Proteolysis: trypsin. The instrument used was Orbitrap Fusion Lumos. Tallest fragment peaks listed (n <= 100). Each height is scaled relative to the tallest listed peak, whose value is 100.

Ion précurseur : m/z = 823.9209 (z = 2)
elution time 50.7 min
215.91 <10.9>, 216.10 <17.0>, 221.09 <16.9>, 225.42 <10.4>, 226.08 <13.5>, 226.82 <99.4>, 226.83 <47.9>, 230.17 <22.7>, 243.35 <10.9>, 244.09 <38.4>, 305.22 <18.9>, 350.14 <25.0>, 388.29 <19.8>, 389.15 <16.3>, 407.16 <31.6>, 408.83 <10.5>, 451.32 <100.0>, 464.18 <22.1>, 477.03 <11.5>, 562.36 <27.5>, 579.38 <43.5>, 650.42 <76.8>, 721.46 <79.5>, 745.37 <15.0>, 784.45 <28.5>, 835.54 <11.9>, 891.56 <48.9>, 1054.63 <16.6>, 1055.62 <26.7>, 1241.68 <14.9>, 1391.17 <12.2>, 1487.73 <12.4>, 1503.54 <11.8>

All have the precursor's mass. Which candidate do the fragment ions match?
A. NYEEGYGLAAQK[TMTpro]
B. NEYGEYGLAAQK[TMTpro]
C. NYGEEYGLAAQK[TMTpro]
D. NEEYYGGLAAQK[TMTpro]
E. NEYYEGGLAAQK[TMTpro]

B, which is NEYGEYGLAAQK[TMTpro]. Series b and y, matched ions: 7 for A, 9 for B, 7 for C, 6 for D and 7 for E.

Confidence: confident
Assignments: 451.32 y1; 579.38 y2; 650.42 y3; 721.46 y4; 891.56 y6; 1054.63 y7; 244.09 b2; 407.16 b3; 464.18 b4; 562.36 y2-NH3; 226.08 b2-H2O; 389.15 b3-H2O; 216.10 a2; 221.09 int(YG); 350.14 int(EYG); 305.22 whole tag